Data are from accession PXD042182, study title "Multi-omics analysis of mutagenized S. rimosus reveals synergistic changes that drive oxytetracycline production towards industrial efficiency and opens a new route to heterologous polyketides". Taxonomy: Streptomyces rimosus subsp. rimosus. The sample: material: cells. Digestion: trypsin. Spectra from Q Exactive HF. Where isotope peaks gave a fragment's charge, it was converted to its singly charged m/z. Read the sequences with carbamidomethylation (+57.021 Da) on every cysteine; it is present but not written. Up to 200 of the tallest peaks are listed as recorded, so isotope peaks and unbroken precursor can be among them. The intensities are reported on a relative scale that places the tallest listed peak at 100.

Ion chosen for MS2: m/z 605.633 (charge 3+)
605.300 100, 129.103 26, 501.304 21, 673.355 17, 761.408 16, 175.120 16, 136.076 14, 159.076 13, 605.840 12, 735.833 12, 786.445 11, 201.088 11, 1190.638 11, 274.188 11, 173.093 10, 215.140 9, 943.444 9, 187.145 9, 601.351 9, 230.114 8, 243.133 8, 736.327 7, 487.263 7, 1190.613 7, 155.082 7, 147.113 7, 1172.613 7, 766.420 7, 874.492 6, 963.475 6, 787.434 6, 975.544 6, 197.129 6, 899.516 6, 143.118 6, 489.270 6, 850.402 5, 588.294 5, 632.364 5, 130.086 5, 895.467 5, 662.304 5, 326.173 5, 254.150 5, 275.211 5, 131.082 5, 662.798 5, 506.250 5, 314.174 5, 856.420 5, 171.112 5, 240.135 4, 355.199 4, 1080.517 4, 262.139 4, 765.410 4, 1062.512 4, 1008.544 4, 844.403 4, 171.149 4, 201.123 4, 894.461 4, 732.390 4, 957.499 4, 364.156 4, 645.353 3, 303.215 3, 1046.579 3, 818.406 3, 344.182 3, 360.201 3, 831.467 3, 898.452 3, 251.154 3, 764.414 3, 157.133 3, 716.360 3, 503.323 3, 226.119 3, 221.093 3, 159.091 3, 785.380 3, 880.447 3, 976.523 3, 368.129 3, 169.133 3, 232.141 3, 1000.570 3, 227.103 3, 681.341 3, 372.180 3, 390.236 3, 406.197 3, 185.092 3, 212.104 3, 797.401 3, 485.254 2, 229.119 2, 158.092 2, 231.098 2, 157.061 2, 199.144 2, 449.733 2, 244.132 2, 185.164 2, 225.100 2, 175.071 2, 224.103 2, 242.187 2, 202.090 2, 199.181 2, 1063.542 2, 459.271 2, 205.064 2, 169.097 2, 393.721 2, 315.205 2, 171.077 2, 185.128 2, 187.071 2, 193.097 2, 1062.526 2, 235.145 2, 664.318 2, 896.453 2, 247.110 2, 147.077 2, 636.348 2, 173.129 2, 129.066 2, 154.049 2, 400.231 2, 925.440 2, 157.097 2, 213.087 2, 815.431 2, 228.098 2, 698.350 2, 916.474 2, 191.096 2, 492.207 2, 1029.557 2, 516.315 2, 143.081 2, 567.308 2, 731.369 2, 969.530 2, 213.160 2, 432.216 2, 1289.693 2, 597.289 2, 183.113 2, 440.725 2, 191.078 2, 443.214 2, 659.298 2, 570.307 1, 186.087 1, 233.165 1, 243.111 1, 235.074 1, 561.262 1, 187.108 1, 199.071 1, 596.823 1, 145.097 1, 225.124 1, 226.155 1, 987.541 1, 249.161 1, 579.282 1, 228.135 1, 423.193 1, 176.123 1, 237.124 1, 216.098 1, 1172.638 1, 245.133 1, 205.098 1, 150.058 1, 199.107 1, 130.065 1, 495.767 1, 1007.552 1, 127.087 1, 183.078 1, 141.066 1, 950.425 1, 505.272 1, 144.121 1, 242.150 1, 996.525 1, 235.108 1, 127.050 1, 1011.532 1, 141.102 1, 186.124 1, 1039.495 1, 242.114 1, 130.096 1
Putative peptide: ASM(+15.99)GYVGSATIEELKDK
Confidence: confident, 99%
Mods: oxidation on M3; Calculated monoisotopic mass: 1813.8768 Da; Bond coverage: 13 of 16; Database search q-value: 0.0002; Protein match: Inosine-5'-monophosphate dehydrogenase (guaB2, A0ABY3Z4R1); Position in protein: 453-469; Protein's organism: Streptomyces rimosus; Precursor neutral mass: 1813.877 Da; Order not shown by the fragments: A1-S2, M3-Y5
What each peak is:
147.113 y1 +K
262.139 y2 +D
390.236 y3 +K
503.323 y4 +L
632.364 y5 +E
761.408 y6 +E
874.492 y7 +I
975.544 y8 +T
1046.579 y9 +A
567.308 y10(2+) +S
1190.638 y11 +G
1289.693 y12 +V
645.353 y12(2+)
159.076 b2 +AS
129.103 y1-18
130.086 y1-17
244.132 y2-18
187.108 y3-17(2+)
1029.557 y9-17
1172.613 y11-18
636.348 y12-18(2+)
141.066 b2-18
242.114 b3-64
131.082 a2
216.098 internal GSA
326.173 internal TIE-18
344.182 internal TIE
368.129 internal M(+15.99)GY
372.180 internal IEE
136.076 Y immonium